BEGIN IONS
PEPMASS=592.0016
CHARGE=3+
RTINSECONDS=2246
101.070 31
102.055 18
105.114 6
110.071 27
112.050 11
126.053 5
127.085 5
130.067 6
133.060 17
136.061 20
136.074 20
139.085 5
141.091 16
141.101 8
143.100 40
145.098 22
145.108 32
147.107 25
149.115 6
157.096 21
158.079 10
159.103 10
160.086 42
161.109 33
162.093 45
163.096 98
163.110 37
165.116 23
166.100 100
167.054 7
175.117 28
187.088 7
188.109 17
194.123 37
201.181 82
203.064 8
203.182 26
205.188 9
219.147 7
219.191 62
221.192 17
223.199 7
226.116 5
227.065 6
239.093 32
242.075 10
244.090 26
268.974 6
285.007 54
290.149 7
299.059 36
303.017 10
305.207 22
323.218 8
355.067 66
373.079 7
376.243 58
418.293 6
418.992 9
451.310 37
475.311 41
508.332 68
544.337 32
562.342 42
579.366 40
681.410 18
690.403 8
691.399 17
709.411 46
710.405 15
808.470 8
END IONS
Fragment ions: y1 = 451.310 | y2 = 508.332 | y3 = 579.366 | b1 = 376.243 | b2 = 475.311 | b3 = 562.342 | b4 = 709.411 | b5 = 808.470 | y4-NH3 = 690.403 | b3-H2O = 544.337 | b4-H2O = 691.399 | a4 = 681.410 | Q immonium = 101.070 | cleaved tag = 305.207
Shortlist:
* (itraq8)-AVSFVGSDQAGK(itraq8) | 99%
Elemental formula: C64[13C]14H128N20[15N]2O24 | Calculated monoisotopic mass: 1772.9882 Da | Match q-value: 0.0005 | Order not shown by the fragments: G6-Q9

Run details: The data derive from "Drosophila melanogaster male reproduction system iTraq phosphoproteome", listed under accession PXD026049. Source species: Drosophila melanogaster. The study asks how Wolbachia (wMel) infection changes the phosphoproteome of the male reproductive system of Drosophila melanogaster, in relation to spermatogenesis. Male reproductive systems from Wolbachia-infected flies and uninfected (Wolbachia-free) flies were compared in three biological replicates each using iTRAQ labelling and phosphopeptide enrichment. Experimental condition: material: male reproductive system (testis, accessory gland, ejaculatory duct, ejaculatory bulb); extract: TiO2 phosphopeptide enrichment; mixed conditions: Wolbachia wMel-infected and uninfected males, 3 replicates each. Proteins were digested with trypsin. Acquisition: HCD on Q Exactive HF.